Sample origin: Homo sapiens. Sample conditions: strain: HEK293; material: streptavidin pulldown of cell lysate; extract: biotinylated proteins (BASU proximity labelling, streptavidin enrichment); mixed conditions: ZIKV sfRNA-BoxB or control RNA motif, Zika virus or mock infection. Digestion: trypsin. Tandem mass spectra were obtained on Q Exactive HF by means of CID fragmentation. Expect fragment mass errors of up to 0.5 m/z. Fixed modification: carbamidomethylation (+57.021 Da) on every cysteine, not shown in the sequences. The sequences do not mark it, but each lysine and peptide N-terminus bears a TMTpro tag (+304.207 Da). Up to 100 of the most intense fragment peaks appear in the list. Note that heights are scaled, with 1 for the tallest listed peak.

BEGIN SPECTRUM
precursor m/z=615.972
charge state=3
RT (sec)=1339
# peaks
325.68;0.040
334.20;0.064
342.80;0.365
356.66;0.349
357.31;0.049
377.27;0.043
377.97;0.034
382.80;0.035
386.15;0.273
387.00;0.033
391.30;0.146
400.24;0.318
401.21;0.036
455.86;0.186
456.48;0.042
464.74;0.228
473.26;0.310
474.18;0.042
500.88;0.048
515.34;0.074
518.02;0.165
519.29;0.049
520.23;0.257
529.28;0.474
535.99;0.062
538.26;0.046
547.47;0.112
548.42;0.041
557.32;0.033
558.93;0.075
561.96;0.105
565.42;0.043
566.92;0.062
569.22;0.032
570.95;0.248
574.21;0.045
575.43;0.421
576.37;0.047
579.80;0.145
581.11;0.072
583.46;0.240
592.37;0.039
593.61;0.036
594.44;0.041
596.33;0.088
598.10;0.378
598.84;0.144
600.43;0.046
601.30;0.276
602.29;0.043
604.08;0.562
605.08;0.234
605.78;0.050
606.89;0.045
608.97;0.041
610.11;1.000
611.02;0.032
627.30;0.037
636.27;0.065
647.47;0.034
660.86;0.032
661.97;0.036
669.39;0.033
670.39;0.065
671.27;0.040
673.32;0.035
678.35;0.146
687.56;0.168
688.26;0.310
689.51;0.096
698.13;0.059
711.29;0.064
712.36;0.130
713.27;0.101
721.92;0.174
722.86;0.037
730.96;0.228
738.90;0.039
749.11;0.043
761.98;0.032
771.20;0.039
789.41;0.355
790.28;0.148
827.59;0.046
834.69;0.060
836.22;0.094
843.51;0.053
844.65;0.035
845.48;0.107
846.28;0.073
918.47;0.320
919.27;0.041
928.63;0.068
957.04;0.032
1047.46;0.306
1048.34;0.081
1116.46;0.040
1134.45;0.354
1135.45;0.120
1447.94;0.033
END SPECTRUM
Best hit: VNGHSEETSQSPNR - confident
Modifications: only the fixed ones
Elemental formula: C68[13C]7H121N23[15N]2O29
Calculated monoisotopic mass: 1844.8938 Da
Share of listed intensity explained: 59%
Bond coverage: 10 of 13
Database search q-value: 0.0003
Neutral mass: 1844.894 Da
Residues whose order the peaks leave open: V1-G3, P12-N13
Peak annotations:
- y3, 386.15
- y4, 473.26
- y5, 601.30
- y6, 688.26
- y7, 789.41
- y8, 918.47
- y9, 1047.46
- y10, 1134.45
- y11^2+, 636.27
- b3, 575.43
- b4, 712.36
- b4^2+, 356.66
- b5^2+, 400.24
- b6, 928.63
- b6^2+, 464.74
- b7^2+, 529.28
- b8^2+, 579.80
- b10^2+, 687.56
- b11^2+, 730.96
- b13^2+, 836.22
- y6-H2O, 670.39
- y10-H2O, 1116.46
- b3-H2O, 557.32
- b7-H2O^2+, 520.23
- b8-H2O^2+, 570.95
- b10-H2O^2+, 678.35
- y13^2+ or b11-H2O^2+, 721.92
- precursor-H2O^3+, 610.11
- y3 iso1, 387.00
- y4 iso1, 474.18
- b3 iso1, 576.37
- y5 iso1, 602.29
- y7 iso1, 790.28
- y9 iso1, 1048.34
- y10 iso1, 1135.45